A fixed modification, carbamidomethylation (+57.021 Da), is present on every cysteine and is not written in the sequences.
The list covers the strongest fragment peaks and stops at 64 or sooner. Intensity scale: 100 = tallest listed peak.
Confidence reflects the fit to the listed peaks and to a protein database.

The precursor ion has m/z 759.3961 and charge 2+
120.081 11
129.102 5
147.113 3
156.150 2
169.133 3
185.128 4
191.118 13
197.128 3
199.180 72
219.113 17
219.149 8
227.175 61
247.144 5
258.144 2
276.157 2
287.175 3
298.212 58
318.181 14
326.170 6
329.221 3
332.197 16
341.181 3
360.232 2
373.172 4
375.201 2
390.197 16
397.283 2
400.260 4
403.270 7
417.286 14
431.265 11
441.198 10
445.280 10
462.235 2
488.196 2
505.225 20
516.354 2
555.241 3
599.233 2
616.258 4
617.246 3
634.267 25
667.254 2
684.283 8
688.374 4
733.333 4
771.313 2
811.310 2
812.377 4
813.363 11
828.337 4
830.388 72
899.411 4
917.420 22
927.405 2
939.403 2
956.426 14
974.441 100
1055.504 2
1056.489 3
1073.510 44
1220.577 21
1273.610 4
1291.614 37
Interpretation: IIAFVGSPVEDNEK, 99%
Precursor error: +0.2 ppm; Intensity explained: 94%; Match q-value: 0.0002; Residues the ladder does not order: none
Annotated peaks:
120.081 11 imm. F
129.102 5 y1-H2O
147.113 3 y1
156.150 2 unknown
169.133 3 int(PV-CO)
185.128 4 int(IA)
191.118 13 int(AF-CO)
197.128 3 int(PV)
199.180 72 a2
219.113 17 int(AF)
219.149 8 int(FV-CO)
227.175 61 b2
247.144 5 int(FV)
258.144 2 y2-H2O
276.157 2 y2
287.175 3 unknown
298.212 58 b3
318.181 14 int(AFV)
326.170 6 int(PVE)
329.221 3 unknown
332.197 16 int(IAF)
341.181 3 int(VGSP)
360.232 2 unknown
373.172 4 y3-NH3
375.201 2 int(AFVG)
390.197 16 y3
397.283 2 unknown
400.260 4 unknown
403.270 7 unknown
417.286 14 a4
431.265 11 int(IAFV)
441.198 10 int(PVED)
445.280 10 b4
462.235 2 unknown
488.196 2 y4-NH3
505.225 20 y4
516.354 2 unknown
555.241 3 int(PVEDN)
599.233 2 unknown
616.258 4 y5-H2O
617.246 3 y5-NH3
634.267 25 y5
667.254 2 unknown
684.283 8 int(PVEDNE)
688.374 4 unknown
733.333 4 y6
771.313 2 unknown
811.310 2 unknown
812.377 4 y7-H2O
813.363 11 y7-NH3
828.337 4 unknown
830.388 72 y7
899.411 4 y8-H2O
917.420 22 y8
927.405 2 unknown
939.403 2 unknown
956.426 14 y9-H2O
974.441 100 y9
1055.504 2 y10-H2O
1056.489 3 y10-NH3
1073.510 44 y10
1220.577 21 y11
1273.610 4 y12-H2O
1291.614 37 y12

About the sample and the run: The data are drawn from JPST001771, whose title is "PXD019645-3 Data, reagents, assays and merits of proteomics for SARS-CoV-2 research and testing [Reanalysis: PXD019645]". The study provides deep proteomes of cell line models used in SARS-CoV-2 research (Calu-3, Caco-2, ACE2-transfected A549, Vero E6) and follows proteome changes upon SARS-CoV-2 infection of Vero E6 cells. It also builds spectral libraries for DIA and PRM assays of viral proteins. Experimental condition: material: cells. Proteins were cut into peptides with trypsin. Spectra were acquired on Orbitrap Fusion Lumos.